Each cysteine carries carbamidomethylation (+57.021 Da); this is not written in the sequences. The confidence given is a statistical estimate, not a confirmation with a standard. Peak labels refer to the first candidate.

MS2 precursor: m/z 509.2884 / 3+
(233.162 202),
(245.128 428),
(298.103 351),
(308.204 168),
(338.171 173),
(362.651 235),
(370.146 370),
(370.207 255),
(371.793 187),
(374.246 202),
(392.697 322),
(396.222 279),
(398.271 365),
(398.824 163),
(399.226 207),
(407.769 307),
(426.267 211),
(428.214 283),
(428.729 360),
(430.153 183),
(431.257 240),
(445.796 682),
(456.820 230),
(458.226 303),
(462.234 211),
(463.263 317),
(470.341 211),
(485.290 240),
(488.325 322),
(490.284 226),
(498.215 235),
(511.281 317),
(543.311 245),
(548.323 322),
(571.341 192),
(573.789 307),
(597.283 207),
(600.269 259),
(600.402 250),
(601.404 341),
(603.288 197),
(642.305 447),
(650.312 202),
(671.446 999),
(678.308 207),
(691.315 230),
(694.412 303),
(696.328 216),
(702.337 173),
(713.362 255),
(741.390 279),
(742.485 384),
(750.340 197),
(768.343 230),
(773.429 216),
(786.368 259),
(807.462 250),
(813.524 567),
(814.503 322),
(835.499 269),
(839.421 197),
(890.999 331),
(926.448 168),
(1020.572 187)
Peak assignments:
ion	m/z
y4	374.25
y6 +LL	600.40
y7 +A	671.45
y8 +A	742.49
y9 +A	813.52
b6	642.31
b10	926.45
y12-NH3++	548.32
b7-NH3	696.33
Top hit: INEGEVAAAALLVGAK
Probability correct: 90%
Modified residues: none
Error: -5.1 ppm
Intensity explained: 20%
Cleavages seen: 6 of 15
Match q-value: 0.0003
Source protein: Surface protein (CCNA_00134, A0A0H3C2U8)
Location: 114-129

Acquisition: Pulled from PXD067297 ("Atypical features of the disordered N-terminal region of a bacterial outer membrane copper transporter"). The analysed material came from Caulobacter vibrioides NA1000. The sample: strain: NA1000; medium: PYE. The proteins were cleaved with trypsin. Mass spectrometer used: timsTOF Pro.